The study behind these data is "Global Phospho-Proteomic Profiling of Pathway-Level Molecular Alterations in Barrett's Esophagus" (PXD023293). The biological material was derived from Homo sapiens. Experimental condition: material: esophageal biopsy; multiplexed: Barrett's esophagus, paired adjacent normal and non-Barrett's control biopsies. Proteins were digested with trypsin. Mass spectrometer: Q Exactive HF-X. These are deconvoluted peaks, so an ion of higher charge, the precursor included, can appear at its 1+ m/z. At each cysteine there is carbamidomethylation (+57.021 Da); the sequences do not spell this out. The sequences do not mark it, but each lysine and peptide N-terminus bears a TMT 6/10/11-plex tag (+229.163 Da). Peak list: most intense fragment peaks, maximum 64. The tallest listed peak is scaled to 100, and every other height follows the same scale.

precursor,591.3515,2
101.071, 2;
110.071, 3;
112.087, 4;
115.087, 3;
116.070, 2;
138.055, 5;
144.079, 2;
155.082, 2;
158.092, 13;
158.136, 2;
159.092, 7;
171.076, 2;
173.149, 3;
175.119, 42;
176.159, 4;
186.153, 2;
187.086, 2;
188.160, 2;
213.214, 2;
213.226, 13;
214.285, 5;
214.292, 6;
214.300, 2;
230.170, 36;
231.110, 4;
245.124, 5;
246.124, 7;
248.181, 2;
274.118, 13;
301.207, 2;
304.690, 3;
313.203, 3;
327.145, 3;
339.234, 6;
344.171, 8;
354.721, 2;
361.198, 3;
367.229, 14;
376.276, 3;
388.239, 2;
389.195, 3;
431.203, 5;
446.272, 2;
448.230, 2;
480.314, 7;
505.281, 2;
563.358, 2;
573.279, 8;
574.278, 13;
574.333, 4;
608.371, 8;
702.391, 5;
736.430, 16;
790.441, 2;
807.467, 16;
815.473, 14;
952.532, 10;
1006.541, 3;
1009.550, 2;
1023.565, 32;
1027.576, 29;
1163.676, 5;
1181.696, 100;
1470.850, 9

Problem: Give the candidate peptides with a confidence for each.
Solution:
- HLQQALSR [0.99]

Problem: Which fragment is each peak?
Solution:
imm(Q): 101.071
imm(H): 110.071
imm(R-NH3): 112.087
y1-NH3: 158.092
y1: 175.119
whole tag: 230.170
y2-NH3: 245.124
a1: 339.234
b1: 367.229
y4: 446.272
b2: 480.314
y5: 574.333
b3: 608.371
y6: 702.391
b4: 736.430
b5-NH3: 790.441
b5: 807.467
y7: 815.473
precursor: 1181.696

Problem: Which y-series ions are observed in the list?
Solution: y1, y4, y5, y6 and y7.

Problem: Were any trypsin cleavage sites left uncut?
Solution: None were missed.

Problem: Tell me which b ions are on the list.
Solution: b1, b2, b3, b4 and b5.

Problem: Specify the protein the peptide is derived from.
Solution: Ankyrin repeat domain-containing protein 35 (ANKRD35, Q8N283), residues 237 to 244.